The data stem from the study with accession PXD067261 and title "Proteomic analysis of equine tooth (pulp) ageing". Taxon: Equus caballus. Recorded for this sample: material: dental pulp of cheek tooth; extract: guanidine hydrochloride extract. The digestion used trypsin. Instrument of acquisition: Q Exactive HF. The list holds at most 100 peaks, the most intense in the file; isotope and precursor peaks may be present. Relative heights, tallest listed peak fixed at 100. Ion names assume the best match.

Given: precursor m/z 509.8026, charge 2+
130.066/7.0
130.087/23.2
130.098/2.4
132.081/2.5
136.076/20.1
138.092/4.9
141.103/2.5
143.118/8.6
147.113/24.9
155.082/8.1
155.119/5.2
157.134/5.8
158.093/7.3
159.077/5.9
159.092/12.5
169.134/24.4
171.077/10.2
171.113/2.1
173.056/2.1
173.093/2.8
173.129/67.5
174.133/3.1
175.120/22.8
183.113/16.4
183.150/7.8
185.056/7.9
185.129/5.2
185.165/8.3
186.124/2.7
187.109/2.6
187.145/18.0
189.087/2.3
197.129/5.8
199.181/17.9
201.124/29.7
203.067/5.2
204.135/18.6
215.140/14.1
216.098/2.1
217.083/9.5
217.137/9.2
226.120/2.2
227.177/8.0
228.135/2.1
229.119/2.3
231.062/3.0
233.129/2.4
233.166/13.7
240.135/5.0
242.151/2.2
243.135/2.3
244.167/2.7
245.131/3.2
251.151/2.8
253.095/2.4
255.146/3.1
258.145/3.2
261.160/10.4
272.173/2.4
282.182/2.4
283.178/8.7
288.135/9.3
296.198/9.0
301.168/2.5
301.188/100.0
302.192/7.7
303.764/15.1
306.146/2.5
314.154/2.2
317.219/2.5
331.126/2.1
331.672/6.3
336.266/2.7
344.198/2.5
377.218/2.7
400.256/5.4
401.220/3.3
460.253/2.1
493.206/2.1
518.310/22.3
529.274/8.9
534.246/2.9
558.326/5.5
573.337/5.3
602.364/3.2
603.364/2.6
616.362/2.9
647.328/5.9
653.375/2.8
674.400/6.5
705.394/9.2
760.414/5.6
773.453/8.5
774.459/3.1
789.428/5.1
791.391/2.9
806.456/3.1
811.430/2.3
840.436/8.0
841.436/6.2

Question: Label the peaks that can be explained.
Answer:
y_1-NH3 130.09
y_1 147.11
a_2 173.13
a_2 isotope 174.13
b_2-H2O 183.11
y_2-H2O 186.12
y_2-NH3 187.11
b_2 201.12
y_2 204.14
int(SAV-H2O) 240.14
int(SAV) 258.15
y_3-H2O 283.18
int(FSA-H2O) 288.14
b_3-H2O 296.20
y_3 301.19
y_3 isotope 302.19
int(FSA) 306.15
y_7-H2O++ 344.20
y_4 400.26
y_6 558.33
y_7 705.39

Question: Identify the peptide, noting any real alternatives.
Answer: VTLFSAVPGK
Reliability: 0.99

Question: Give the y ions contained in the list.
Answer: y1, y2, y3, y4, y6 and y7.